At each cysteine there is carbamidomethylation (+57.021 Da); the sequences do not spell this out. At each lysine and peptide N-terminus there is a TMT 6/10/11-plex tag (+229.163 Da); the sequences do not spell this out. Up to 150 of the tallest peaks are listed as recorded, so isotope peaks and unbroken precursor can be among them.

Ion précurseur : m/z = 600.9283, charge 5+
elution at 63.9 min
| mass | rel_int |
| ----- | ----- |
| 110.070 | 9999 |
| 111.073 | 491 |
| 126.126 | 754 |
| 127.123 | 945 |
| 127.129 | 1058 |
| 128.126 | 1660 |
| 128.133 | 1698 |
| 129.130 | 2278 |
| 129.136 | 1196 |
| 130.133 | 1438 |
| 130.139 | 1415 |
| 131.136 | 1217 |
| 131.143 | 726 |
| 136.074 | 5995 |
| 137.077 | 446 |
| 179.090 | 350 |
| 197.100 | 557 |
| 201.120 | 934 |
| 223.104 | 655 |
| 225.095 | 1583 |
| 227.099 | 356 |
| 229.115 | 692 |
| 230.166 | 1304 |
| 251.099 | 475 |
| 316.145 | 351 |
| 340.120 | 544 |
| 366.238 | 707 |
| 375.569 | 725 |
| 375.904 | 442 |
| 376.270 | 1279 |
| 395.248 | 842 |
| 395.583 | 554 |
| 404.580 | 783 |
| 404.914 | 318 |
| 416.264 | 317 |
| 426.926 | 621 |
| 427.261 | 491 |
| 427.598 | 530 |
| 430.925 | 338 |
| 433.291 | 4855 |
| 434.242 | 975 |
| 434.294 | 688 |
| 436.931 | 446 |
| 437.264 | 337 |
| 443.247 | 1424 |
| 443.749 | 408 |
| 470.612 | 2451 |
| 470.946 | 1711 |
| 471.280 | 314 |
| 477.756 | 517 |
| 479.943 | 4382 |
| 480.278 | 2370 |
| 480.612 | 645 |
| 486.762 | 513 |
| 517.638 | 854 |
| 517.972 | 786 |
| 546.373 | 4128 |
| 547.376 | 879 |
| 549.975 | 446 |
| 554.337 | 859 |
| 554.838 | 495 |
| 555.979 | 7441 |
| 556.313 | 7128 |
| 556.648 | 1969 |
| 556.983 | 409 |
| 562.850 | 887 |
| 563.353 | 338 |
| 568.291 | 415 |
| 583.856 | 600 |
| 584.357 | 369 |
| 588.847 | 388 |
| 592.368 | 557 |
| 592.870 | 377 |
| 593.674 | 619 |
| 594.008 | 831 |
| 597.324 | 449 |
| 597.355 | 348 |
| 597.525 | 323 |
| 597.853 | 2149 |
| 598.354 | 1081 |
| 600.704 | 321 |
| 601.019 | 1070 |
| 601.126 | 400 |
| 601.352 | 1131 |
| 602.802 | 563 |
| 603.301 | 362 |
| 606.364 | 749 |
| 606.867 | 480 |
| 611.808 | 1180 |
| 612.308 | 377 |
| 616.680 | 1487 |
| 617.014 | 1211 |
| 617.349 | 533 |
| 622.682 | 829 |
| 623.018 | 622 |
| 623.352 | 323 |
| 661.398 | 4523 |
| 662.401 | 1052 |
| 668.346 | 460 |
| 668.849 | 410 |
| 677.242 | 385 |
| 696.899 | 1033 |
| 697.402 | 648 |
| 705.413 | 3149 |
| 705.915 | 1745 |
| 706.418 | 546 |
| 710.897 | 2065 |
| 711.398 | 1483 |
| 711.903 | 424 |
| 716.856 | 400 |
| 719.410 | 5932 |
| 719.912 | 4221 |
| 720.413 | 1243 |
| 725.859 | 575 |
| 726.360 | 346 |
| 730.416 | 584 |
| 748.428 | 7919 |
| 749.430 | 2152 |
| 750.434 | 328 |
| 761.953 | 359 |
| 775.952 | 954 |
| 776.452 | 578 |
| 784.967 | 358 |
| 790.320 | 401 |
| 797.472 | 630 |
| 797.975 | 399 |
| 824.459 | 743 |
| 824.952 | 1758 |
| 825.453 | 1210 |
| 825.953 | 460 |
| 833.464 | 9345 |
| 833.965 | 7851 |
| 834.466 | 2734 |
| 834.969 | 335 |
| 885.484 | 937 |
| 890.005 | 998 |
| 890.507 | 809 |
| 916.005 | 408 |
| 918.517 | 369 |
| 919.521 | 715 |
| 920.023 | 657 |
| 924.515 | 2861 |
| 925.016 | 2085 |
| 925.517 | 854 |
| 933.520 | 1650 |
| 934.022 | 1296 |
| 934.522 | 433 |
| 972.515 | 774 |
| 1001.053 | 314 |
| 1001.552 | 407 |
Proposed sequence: RLLGLRGESPELDLSYSHSDLGK (confidence 0.99)
Mods: only the fixed ones
Calculated mass: 2999.6446 Da
Precursor error: -13.1 ppm
Backbone bonds with an ion: 15 of 22
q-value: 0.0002
Source protein: Myelin-associated glycoprotein (Mag, P20917)
Residues: 583-605
Protein's organism: Mus musculus
Residues the ladder does not order: R1-E8
Peak annotations: 110.070 (imm H), 111.073 (imm H isotope), 126.126 (reporter ion), 127.123 (reporter ion), 127.129 (reporter ion), 128.126 (reporter ion), 128.133 (reporter ion), 129.130 (reporter ion), 129.136 (reporter ion), 130.133 (reporter ion), 130.139 (reporter ion), 131.136 (reporter ion), 131.143 (reporter ion), 136.074 (imm Y), 137.077 (imm Y isotope), 197.100 (int SH-CO), 201.120 (int LS), 223.104 (int SY-CO), 225.095 (int SH), 227.099 (int PE), 229.115 (int LD), 230.166 (whole tag), 251.099 (int SY), 316.145 (int DLS), 340.120 (int HSD), 375.569 (b8+++), 375.904 (b8+++ isotope), 376.270 (y1), 404.580 (b9+++), 404.914 (b9+++ isotope), 416.264 (y2-NH3), 433.291 (y2), 434.242 (y6-H2O++), 434.294 (y2 isotope), 436.931 (b10+++), 437.264 (b10+++ isotope), 443.247 (y6++), 443.749 (y6++ isotope), 477.756 (y7-H2O++), 479.943 (b11+++), 480.278 (b11+++ isotope), 480.612 (b11+++ 2nd isotope), 486.762 (y7++), 517.638 (b12+++), 517.972 (b12+++ isotope), 546.373 (y3), 547.376 (y3 isotope), 554.337 (b8-NH3++), 554.838 (b8-NH3++ isotope), 555.979 (b13+++), 556.313 (b13+++ isotope), 556.648 (b13+++ 2nd isotope), 556.983 (b13+++ 3rd isotope), 562.850 (b8++), 563.353 (b8++ isotope), 568.291 (y8++), 593.674 (b14+++), 594.008 (b14+++ isotope), 597.324 (precursor-H2O^5), 597.355 (b9-H2O++), 597.525 (precursor-NH3^5), 597.853 (b9-NH3++), 598.354 (b9-NH3++ isotope), 602.802 (y9-H2O++), 603.301 (y9-H2O++ isotope), 606.364 (b9++), 606.867 (b9++ isotope), 611.808 (y9++), 612.308 (y9++ isotope), 622.682 (b15+++), 623.018 (b15+++ isotope), 623.352 (b15+++ 2nd isotope), 661.398 (y4), 662.401 (y4 isotope), 668.346 (y10++), 668.849 (y10++ isotope), 710.897 (b11-NH3++), 711.398 (b11-NH3++ isotope), 711.903 (b11-NH3++ 2nd isotope), 716.856 (y11-H2O++), 719.410 (b11++), 719.912 (b11++ isotope), 720.413 (b11++ 2nd isotope), 725.859 (y11++), 726.360 (y11++ isotope), 730.416 (y5-H2O), 748.428 (y5), 749.430 (y5 isotope), 750.434 (y5 2nd isotope), 775.952 (b12++), 776.452 (b12++ isotope), 824.459 (b13-H2O++), 824.952 (b13-NH3++), 825.453 (b13-NH3++ isotope), 825.953 (b13-NH3++ 2nd isotope), 833.464 (b13++), 833.965 (b13++ isotope), 834.466 (b13++ 2nd isotope), 834.969 (b13++ 3rd isotope), 885.484 (y6), 890.005 (b14++), 890.507 (b14++ isotope), 924.515 (b15-H2O++), 925.016 (b15-H2O++ isotope), 925.517 (b15-H2O++ 2nd isotope), 933.520 (b15++), 934.022 (b15++ isotope), 934.522 (b15++ 2nd isotope), 972.515 (y7)

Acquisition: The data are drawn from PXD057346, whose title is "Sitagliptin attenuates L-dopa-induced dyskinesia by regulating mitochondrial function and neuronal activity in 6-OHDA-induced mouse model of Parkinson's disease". Biological source: Mus musculus. The proteins underwent trypsin digestion. Acquisition details: instrument Orbitrap Exploris 240, fragmentation HCD.